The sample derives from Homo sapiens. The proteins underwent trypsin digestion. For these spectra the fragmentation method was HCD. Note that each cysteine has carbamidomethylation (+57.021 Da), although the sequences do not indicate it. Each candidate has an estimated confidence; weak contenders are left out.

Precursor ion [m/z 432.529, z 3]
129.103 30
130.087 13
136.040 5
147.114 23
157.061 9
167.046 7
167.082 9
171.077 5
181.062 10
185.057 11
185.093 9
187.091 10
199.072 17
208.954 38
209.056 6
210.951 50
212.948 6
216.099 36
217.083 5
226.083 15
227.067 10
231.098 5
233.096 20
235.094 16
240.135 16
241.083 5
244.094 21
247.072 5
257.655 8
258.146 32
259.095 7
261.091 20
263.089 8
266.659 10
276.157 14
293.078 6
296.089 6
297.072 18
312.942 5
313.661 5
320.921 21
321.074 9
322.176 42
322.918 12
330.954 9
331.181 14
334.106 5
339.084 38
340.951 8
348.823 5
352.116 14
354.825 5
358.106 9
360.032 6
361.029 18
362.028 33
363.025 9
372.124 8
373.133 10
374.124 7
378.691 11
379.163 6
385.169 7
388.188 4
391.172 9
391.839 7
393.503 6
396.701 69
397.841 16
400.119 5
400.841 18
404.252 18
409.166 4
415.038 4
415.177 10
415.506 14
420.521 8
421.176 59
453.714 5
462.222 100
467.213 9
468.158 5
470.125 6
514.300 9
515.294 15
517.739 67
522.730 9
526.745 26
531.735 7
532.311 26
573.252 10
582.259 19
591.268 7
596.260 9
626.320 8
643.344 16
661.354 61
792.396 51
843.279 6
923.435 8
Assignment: NEEMMEQKEK
Reliability: 99%
PTMs: none | Bonds covered: 9 of 9 | Protein: Guanylate-binding protein 2 (GBP2, P32456) | Protein positions: 511-520
Peak assignments: 147.114 [y1], 276.157 [y2], 404.252 [y3], 532.311 [y4], 266.659 [y4 2+], 661.354 [y5], 331.181 [y5 2+], 792.396 [y6], 396.701 [y6 2+], 923.435 [y7], 462.222 [y7 2+], 526.745 [y8 2+], 591.268 [y9 2+], 244.094 [b2], 373.133 [b3], 129.103 [y1-H2O], 130.087 [y1-NH3], 258.146 [y2-H2O], 514.300 [y4-H2O], 257.655 [y4-H2O 2+], 643.344 [y5-H2O], 322.176 [y5-H2O 2+], 388.188 [y6-NH3 2+], 453.714 [y7-NH3 2+], 517.739 [y8-H2O 2+], 582.259 [y9-H2O 2+], 226.083 [b2-H2O], 227.067 [b2-NH3], 216.099 [a2], 231.098 [int(EE-CO)], 233.096 [int(EM-CO)], 235.094 [int(MM-CO)], 241.083 [int(EE-H2O)], 259.095 [int(EE)], 261.091 [int(EM)], 263.089 [int(MM)]